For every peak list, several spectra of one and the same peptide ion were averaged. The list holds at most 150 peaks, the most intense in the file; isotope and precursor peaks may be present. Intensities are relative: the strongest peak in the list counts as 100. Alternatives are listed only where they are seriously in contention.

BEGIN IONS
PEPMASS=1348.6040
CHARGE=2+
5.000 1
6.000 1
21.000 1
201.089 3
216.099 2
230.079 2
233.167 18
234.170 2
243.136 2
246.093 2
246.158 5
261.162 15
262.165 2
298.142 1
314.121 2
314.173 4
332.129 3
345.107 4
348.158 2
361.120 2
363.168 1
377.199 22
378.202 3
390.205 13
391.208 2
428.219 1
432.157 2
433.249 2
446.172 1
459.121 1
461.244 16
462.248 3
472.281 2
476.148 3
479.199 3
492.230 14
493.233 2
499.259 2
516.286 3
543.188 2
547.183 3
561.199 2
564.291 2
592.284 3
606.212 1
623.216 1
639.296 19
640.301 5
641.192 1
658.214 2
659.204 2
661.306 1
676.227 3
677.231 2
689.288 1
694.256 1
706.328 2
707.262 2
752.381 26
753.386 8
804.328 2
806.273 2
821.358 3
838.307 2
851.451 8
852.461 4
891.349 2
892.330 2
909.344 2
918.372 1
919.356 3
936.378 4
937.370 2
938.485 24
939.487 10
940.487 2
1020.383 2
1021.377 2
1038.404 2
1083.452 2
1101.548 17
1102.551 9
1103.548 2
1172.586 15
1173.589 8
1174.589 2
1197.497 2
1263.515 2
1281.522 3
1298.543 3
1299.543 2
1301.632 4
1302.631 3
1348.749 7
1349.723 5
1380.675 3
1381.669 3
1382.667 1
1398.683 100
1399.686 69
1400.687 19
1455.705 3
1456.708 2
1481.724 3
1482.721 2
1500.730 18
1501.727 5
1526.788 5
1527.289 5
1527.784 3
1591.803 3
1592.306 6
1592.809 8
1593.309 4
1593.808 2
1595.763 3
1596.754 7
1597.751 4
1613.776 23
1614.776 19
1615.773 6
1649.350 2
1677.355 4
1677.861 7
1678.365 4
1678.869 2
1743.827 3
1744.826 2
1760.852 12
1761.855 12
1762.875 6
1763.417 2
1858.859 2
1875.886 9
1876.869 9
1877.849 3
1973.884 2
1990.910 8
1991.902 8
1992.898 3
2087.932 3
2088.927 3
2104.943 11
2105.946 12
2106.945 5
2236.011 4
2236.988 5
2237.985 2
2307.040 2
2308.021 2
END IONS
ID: FIEAMNDDFNTPEAYSVLFDMAR - 0.99
Modifications: none
Formula: C120H174N28O39S2
Calculated monoisotopic mass: 2695.1934 Da
Cleavages seen: 20 of 22
Peak annotations:
201.089  int(EA)
216.099  int(NT)
230.079  int(ND)
233.167  a2
234.170  a2 isotope
243.136  int(IE)
246.093  int(MN)
246.158  y2
261.162  b2
262.165  b2 isotope
298.142  int(PEA)
314.121  int(EAM-H2O)
314.173  int(IEA)
332.129  int(EAM)
345.107  int(NDD)
361.120  int(MND)
363.168  int(FNT)
377.199  y3
378.202  y3 isotope
390.205  b3
391.208  b3 isotope
432.157  int(AMND)
433.249  a4
446.172  int(EAMN)
461.244  b4
462.248  b4 isotope
476.148  int(MNDD)
492.230  y4
493.233  y4 isotope
564.291  a5
592.284  b5
639.296  y5
640.301  y5 isotope
706.328  b6
752.381  y6
753.386  y6 isotope
804.328  b7-NH3
821.358  b7
851.451  y7
852.461  y7 isotope
918.372  b8-H2O
919.356  b8-NH3
936.378  b8
937.370  b8 isotope
938.485  y8
939.487  y8 isotope
940.487  y8 2nd isotope
1083.452  b9
1101.548  y9
1102.551  y9 isotope
1103.548  y9 2nd isotope
1172.586  y10
1173.589  y10 isotope
1174.589  y10 2nd isotope
1197.497  b10
1281.522  b11-NH3
1298.543  b11
1299.543  b11 isotope
1301.632  y11
1302.631  y11 isotope
1380.675  y12-H2O
1381.669  y12-H2O isotope
1382.667  y12-H2O 2nd isotope
1398.683  y12
1399.686  y12 isotope
1400.687  y12 2nd isotope
1481.724  y13-H2O
1482.721  y13-H2O isotope
1595.763  y14-H2O
1596.754  y14-NH3
1597.751  y14-NH3 isotope
1613.776  y14
1614.776  y14 isotope
1615.773  y14 2nd isotope
1743.827  y15-NH3
1744.826  y15-NH3 isotope
1760.852  y15
1761.855  y15 isotope
1762.875  y15 2nd isotope
1858.859  y16-NH3
1875.886  y16
1876.869  y16 isotope
1877.849  y16 2nd isotope
1973.884  y17-NH3
1990.910  y17
1991.902  y17 isotope
1992.898  y17 2nd isotope
2087.932  y18-NH3
2088.927  y18-NH3 isotope
2104.943  y18
2105.946  y18 isotope
2106.945  y18 2nd isotope
2307.040  y20
2308.021  y20 isotope

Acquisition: The sample is from Escherichia coli. MS/MS fragmentation: HCD.